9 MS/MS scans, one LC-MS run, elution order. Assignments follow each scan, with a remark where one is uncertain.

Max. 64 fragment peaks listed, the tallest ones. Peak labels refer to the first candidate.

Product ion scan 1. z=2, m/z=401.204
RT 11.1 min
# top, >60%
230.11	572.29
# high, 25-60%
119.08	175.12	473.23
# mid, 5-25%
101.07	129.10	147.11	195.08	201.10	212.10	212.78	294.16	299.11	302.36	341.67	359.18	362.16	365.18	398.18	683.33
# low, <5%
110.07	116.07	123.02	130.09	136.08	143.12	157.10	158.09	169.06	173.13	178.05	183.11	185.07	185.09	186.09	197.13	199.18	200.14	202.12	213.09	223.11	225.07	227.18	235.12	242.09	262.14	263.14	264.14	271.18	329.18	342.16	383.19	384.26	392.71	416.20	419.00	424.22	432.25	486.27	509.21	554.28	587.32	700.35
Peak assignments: nothing assigned
Hits: not identified

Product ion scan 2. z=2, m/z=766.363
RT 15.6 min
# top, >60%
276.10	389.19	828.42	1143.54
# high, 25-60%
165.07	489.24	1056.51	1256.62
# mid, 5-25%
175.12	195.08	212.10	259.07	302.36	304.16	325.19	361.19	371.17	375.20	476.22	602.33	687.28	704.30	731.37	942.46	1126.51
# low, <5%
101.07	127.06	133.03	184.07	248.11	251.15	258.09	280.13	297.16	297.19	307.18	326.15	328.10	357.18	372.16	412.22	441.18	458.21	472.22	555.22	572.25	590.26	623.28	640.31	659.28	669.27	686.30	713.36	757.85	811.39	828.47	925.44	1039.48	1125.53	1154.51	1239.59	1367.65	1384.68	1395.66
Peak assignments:
imm(Q): 101.07
y1: 175.12
b2-CH4SO: 212.10
a2: 248.11
b2-H2O: 258.09
b2-NH3: 259.07
b2: 276.10
y2: 304.16
b3-CH4SO: 325.19
int(EIN): 357.18
a3: 361.19
b3-H2O: 371.17
b3-NH3: 372.16
y3: 375.20
b3: 389.19
b4-CH4SO: 412.22
b4-H2O: 458.21
y4-NH3: 472.22
b4: 476.22
y4: 489.24
b5-H2O: 572.25
b5: 590.26
y5: 602.33
b6-CH4SO: 640.31
b6-H2O: 686.30
b6-NH3: 687.28
b6: 704.30
y6-H2O: 713.36
y6: 731.37
precursor-NH3^2: 757.85
y7-NH3: 811.39
y7: 828.42
y8-NH3: 925.44
y8: 942.46
y9-NH3: 1039.48
y9: 1056.51
y10-H2O: 1125.53
y10-NH3: 1126.51
y10: 1143.54
y11-NH3: 1239.59
y11: 1256.62
y12-NH3: 1367.65
y12: 1384.68
Hits:
1) M(ox)QISNNPEINAER	0.99
Cleavages seen: 12 of 12 | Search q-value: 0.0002 | Residues whose order the peaks leave open: none

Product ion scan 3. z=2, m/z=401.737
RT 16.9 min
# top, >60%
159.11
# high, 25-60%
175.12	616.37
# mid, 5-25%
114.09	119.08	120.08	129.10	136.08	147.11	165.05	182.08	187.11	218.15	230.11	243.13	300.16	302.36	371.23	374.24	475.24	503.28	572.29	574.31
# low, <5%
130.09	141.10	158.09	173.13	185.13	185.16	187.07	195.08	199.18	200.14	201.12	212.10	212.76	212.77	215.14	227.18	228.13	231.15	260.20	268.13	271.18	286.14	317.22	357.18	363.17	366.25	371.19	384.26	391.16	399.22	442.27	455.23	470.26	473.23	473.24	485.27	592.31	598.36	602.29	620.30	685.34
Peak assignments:
y1-H2O: 129.10
y1-NH3: 130.09
y1: 147.11
a2: 159.11
int(EG): 187.07
b2: 187.11
y2-H2O: 200.14
y2-NH3: 201.12
int(LE-CO): 215.14
y2: 218.15
int(GVA): 228.13
int(LE): 243.13
int(EGV-H2O): 268.13
int(EGV): 286.14
int(LEG): 300.16
y3: 317.22
int(EGVA): 357.18
y4: 374.24
int(VLEG): 399.22
y5-H2O: 485.27
y5: 503.28
y6-H2O: 598.36
y6: 616.37
Hits:
1) SVLEGVAK	0.99
Cleavages seen: 6 of 7 | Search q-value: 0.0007 | Residues whose order the peaks leave open: S1-V2

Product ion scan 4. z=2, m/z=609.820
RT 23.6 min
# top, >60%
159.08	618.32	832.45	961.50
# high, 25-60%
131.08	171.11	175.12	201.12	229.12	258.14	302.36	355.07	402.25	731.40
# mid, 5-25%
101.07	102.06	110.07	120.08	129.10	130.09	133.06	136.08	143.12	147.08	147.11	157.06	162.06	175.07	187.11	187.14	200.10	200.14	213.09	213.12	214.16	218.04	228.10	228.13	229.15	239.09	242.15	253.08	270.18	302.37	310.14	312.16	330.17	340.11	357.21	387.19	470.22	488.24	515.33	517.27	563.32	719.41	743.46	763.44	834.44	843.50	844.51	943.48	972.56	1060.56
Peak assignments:
imm(Q): 101.07
imm(E): 102.06
a2: 131.08
int(AV-CO): 143.12
b2: 159.08
int(AV): 171.11
y1: 175.12
int(QV-CO): 200.14
int(VE-CO): 201.12
int(QV): 228.13
int(VE): 229.12
b3: 258.14
int(VET-H2O): 312.16
int(VET): 330.17
b4: 387.19
y3: 402.25
b5-H2O: 470.22
b5: 488.24
y4: 517.27
y5: 618.32
y6: 731.40
y7: 832.45
y8-H2O: 943.48
y8: 961.50
y9: 1060.56
Hits:
1) SAVETITN(deam)QVR	0.85
2) SAVETITNQ(deam)VR	0.10
The site of the modification is ambiguous.
Cleavages seen: 8 of 10 | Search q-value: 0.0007 | Residues whose order the peaks leave open: S1-A2, Q9-V10

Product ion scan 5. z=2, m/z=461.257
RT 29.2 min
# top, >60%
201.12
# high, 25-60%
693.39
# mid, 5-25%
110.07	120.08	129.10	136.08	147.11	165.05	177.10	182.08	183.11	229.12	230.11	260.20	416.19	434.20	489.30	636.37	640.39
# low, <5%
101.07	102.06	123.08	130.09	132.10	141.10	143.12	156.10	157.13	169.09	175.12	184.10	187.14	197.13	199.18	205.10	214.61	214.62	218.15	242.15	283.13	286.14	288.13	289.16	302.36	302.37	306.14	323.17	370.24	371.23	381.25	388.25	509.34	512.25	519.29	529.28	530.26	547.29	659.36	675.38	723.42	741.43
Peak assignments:
imm(Q): 101.07
imm(F): 120.08
y1-H2O: 129.10
y1-NH3: 130.09
y1: 147.11
int(GF-CO): 177.10
a2: 201.12
int(GF): 205.10
b2: 229.12
int(TQ): 230.11
int(QI): 242.15
y2: 260.20
b3: 286.14
int(GFT-H2O): 288.13
int(GFT): 306.14
y3-H2O: 370.24
y3-NH3: 371.23
y3: 388.25
int(GFTQ): 434.20
y4: 489.30
y5: 636.37
y6-H2O: 675.38
y6: 693.39
Hits:
1) DLGFTQIK	0.99
Cleavages seen: 6 of 7 | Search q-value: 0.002 | Residues whose order the peaks leave open: D1-L2

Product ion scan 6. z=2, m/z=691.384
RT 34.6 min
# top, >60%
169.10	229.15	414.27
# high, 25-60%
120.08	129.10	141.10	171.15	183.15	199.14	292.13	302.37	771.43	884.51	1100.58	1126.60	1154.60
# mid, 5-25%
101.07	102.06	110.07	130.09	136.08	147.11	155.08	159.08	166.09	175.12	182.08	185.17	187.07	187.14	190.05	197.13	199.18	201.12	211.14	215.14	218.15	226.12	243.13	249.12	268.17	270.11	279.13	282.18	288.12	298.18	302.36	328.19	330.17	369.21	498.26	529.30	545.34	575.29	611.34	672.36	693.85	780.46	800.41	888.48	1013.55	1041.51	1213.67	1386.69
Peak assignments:
imm(E): 102.06
y1-H2O: 129.10
y1-NH3: 130.09
a2: 141.10
y1: 147.11
b2: 169.10
y2-NH3: 201.12
y2: 218.15
int(PVA): 268.17
b3: 282.18
int(PIS): 298.18
int(ISE): 330.17
b4: 369.21
y4: 414.27
b5: 498.26
y5: 529.30
b6: 611.34
y6: 672.36
y7: 771.43
y8: 884.51
y9: 1013.55
y10: 1100.58
y11: 1213.67
Hits:
1) APISELVE(me)DPVAK	0.90
Cleavages seen: 10 of 12 | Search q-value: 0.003 | Residues whose order the peaks leave open: A1-P2, P10-V11

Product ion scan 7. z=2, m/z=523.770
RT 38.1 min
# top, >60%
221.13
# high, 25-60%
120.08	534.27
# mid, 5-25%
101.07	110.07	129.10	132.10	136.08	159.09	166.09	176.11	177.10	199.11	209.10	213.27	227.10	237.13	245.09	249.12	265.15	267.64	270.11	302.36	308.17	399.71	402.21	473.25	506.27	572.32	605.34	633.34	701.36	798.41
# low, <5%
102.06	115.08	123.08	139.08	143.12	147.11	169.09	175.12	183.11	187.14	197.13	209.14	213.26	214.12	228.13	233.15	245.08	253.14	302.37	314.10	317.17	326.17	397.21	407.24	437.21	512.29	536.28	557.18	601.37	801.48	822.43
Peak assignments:
imm(E): 102.06
imm(H): 110.07
imm(F): 120.08
y1: 166.09
int(PE-CO): 199.11
int(AH): 209.10
int(HV-CO): 209.14
a2: 221.13
int(PE): 227.10
int(HV): 237.13
b2: 249.12
y2: 265.15
int(VAH): 308.17
int(PEV): 326.17
int(PEVA): 397.21
y7^2: 399.71
y3: 402.21
int(VAHV): 407.24
int(EVAH): 437.21
y4: 473.25
int(PEVAH): 534.27
y5: 572.32
int(PEVAHV): 633.34
y6: 701.36
y7: 798.41
Hits:
1) TFPEVAHVF	0.99
Cleavages seen: 7 of 8 | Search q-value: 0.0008 | Residues whose order the peaks leave open: T1-F2

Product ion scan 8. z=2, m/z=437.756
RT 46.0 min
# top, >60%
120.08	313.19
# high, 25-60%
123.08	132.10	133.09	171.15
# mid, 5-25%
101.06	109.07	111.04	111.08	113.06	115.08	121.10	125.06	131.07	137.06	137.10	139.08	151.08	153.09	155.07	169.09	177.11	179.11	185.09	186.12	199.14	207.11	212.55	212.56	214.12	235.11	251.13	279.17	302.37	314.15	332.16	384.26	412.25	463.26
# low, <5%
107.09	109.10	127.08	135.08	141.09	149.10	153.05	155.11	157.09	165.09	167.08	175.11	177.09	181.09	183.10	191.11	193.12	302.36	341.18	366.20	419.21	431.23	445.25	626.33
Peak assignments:
imm(F): 120.08
y1: 132.10
int(PS-H2O): 167.08
a2: 171.15
int(PS): 185.09
int(VN-CO): 186.12
b2: 199.14
int(SF-CO): 207.11
int(VN): 214.12
int(SF): 235.11
y2: 279.17
b3: 313.19
int(PSF-H2O): 314.15
int(PSF): 332.16
y3: 366.20
a4: 384.26
b4: 412.25
int(VPSF): 431.23
y4-H2O: 445.25
y4: 463.26
Hits:
1) VVNVPSFL	0.99
Cleavages seen: 6 of 7 | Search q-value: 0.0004 | Residues whose order the peaks leave open: none

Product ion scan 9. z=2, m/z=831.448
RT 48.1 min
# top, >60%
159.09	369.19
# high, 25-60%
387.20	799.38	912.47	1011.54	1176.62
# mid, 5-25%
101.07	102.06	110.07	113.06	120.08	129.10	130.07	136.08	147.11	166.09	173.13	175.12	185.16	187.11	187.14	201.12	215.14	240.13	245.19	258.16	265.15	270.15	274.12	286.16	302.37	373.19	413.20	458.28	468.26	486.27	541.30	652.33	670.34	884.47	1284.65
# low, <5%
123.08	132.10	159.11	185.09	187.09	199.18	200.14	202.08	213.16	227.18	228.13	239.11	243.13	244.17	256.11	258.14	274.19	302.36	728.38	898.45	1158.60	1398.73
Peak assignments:
imm(E): 102.06
imm(F): 120.08
imm(W): 159.09
int(SV-CO): 159.11
y1: 166.09
a2: 173.13
int(PS): 185.09
int(IV-CO): 185.16
int(SV): 187.11
b2: 201.12
int(IV): 213.16
int(EI-CO): 215.14
int(EK-H2O): 240.13
int(EI): 243.13
int(SW-H2O): 256.11
int(EK): 258.14
int(WV-CO): 258.16
y2: 265.15
int(SW): 274.12
int(WV): 286.16
b3-H2O: 369.19
int(SWV): 373.19
b3: 387.20
int(PSVE): 413.20
a4: 458.28
b4-H2O: 468.26
b4: 486.27
int(PSVEK): 541.30
int(PSVEKE): 670.34
y10-H2O: 1158.60
y10: 1176.62
b11: 1284.65
Hits:
1) ISWVPSVEKEEIVF	0.99
Cleavages seen: 6 of 13 | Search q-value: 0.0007 | Residues whose order the peaks leave open: I1-S2, P5-E11

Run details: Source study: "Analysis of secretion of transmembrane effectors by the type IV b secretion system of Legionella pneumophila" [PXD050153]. Sample from Legionella pneumophila. The protease here was trypsin. Note that the data were acquired on Q Exactive with HCD fragmentation.